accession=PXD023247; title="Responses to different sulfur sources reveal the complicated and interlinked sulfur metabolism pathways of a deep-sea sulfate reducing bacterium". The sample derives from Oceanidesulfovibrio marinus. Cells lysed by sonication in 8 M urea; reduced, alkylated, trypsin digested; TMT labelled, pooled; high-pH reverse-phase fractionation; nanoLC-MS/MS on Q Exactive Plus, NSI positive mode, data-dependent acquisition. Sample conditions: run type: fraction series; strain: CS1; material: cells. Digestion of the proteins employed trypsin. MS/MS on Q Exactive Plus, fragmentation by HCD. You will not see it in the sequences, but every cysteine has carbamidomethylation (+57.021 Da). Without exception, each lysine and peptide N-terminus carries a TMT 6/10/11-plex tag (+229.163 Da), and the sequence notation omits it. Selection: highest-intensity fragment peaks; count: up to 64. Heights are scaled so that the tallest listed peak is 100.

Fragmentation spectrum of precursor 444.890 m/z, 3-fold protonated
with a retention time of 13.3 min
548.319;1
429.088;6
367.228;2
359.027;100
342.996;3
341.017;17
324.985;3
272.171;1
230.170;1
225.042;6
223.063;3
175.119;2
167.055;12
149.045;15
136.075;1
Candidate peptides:
#1 HCEELYPR, probability 90%
PTMs: only the fixed ones | Calculated monoisotopic mass: 1331.6495 Da | Matched intensity: 5% | Bonds covered: 4 of 7 | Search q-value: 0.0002 | Source protein: Glycosyltransferase family 4 protein (E8L03_20225, A0ABX6NLK0) | Organism: Oceanidesulfovibrio marinus | Neutral mass: 1331.648 Da | Order taken from the database: C2-E4, L5-Y6
Ions assigned:
548.319;1 = y4
429.088;6 = ?
367.228;2 = b1
359.027;100 = ?
342.996;3 = ?
341.017;17 = ?
324.985;3 = ?
272.171;1 = y2
230.170;1 = whole tag
225.042;6 = ?
223.063;3 = ?
175.119;2 = y1
167.055;12 = ?
149.045;15 = ?
136.075;1 = Y immonium